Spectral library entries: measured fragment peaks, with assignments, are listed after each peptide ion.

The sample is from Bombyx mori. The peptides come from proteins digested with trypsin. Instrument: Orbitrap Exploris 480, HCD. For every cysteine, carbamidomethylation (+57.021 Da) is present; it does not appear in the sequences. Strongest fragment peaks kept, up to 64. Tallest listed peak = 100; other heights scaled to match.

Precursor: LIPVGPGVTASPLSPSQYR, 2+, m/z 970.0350
155.082=13 (int(GP))
169.134=38 (int(PV-CO))
175.119=12 (y1+)
185.165=5
197.129=22 (int(PV))
199.181=18 (a2+)
200.104=16
212.103=8 (int(GPG))
227.176=12 (b2+)
231.113=6
235.112=5
254.151=31 (int(PVG))
283.141=9
283.178=20
299.173=6
301.151=6
307.144=11
311.173=14 (int(VGPG))
315.131=10
324.231=5 (b3+)
367.238=9 (int(IPVG))
378.181=12
408.225=10 (int(PVGPG))
417.179=6
420.227=7
479.299=16
483.258=6
491.267=6
507.294=21 (int(PVGPGV))
552.279=5
570.293=5
608.345=5
628.327=7
650.328=28 (y5+)
679.378=6
730.384=26 (y14++)
737.360=16 (y6+)
749.893=6 (y15-H2O++)
758.894=30 (y15++)
761.372=11
766.417=7
800.410=7
813.425=7
847.951=11 (y17-H2O++)
856.955=78 (y17++)
938.952=7
939.457=11
947.498=88 (y8+)
952.498=9
1034.530=56 (y9+)
1097.504=7
1105.567=42 (y10+)
1206.616=100 (y11+)
1212.537=9
1305.682=10 (y12+)
1325.608=7
1362.703=11 (y13+)
1365.681=10
1459.758=49 (y14+)
1516.780=52 (y15+)
1521.735=15
1615.848=11 (y16+)
1712.907=22 (y17+)
1713.876=8
Certainty: confident, 99%

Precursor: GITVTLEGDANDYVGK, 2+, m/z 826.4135
169.098=21
171.113=49 (b2+)
173.129=50
175.120=100
183.114=23
187.109=17 (y2-NH3+)
187.144=45
197.129=24
199.181=21
201.124=56
204.087=17
204.135=54 (y2+)
215.104=22
215.140=26
227.176=31
235.145=22
244.165=39 (a3+)
246.157=25
251.104=20
254.150=88 (b3-H2O+)
263.138=27
272.162=76 (b3+)
284.161=18 (int(TVT-H2O))
288.204=20
300.157=20 (int(LEG))
302.173=17 (int(TVT))
303.205=22 (y3+)
306.113=21
330.130=56
353.222=30 (b4-H2O+)
379.210=31
416.264=31
447.192=18
454.267=20 (b5-H2O+)
456.323=37
466.267=21 (y4+)
602.342=58
662.306=21
719.828=18
720.319=17
749.412=68
766.386=21 (y7+)
809.395=97
810.386=18
828.441=73
842.486=31
886.467=52 (b9+)
887.486=28
913.525=46
938.421=33 (y9+)
939.428=64
1019.493=65
1046.503=45
1067.472=29 (y10+)
1068.467=65
1076.583=40
1160.542=41
1180.558=20 (y11+)
1181.554=39
1206.549=24
1207.625=39
1277.593=17
1282.601=61
1334.671=19
Certainty: confident, 99%

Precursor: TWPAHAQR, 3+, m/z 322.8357
101.071=6 (imm Q)
102.055=9
110.072=60 (imm H)
112.087=6 (imm R-NH3)
116.071=5
120.081=15
129.066=67
129.103=22
130.066=14
130.087=7
132.081=38
136.076=20
141.103=35 (int(PA-CO))
143.118=8
147.113=11
158.096=7
159.092=28 (imm W)
159.113=8
169.097=14 (int(PA))
170.061=11
175.119=72 (y1+)
181.108=6 (int(AH-CO))
183.113=5
186.125=4
187.087=27
187.108=6
190.099=6
199.181=11
201.124=7
204.135=22
209.104=19 (int(AH))
240.098=6
256.141=100 (y4++)
260.140=67 (a2+)
274.188=20
288.136=12 (b2+)
288.204=6
291.659=29 (y5++)
296.651=8
303.177=12 (y2+)
304.173=8
305.163=11
306.160=9 (int(PAH))
319.162=12
340.187=58 (y6++)
358.185=6
359.179=5
374.215=55 (y3+)
387.273=17
417.257=13
418.227=8
424.715=16 (y7-NH3++)
425.207=4
425.265=6
459.294=5
496.304=10
498.306=7
511.275=56 (y4+)
530.348=8
533.258=24
582.312=53 (y5+)
592.299=6
625.342=4
679.366=9 (y6+)
Certainty: confident, 99%